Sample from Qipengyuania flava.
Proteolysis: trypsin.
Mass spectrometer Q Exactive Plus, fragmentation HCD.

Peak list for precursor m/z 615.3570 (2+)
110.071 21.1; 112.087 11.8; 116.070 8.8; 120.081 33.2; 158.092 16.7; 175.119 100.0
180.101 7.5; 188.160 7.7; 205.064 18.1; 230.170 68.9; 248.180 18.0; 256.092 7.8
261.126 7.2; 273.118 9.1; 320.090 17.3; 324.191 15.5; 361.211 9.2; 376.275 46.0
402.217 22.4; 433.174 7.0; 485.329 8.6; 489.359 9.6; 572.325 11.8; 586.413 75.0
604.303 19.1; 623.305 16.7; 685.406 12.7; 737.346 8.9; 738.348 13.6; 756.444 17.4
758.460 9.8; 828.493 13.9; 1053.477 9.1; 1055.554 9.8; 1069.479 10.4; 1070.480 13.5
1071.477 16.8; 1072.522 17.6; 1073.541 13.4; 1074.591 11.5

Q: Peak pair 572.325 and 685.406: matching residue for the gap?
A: gap=113.081; residue=leucine or isoleucine (L/I); residue mass=113.084

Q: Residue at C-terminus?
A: R = arginine.

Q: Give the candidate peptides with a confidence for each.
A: [TMT6plex]-GDIGIALADR (99%)

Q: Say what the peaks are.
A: 112.087 [R-NH3 immonium] | 158.092 [y1-NH3+] | 175.119 [y1+] | 230.170 [intact tag] | 273.118 [y2-NH3+] | 402.217 [b2+] | 572.325 [b4+] | 685.406 [b5+] | 756.444 [b6+] | 828.493 [y8+]

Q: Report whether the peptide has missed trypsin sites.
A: Zero.

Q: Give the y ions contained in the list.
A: y1 and y8.

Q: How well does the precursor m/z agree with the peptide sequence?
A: Compared with the calculated m/z (615.3562), the error amounts to +1.3 ppm.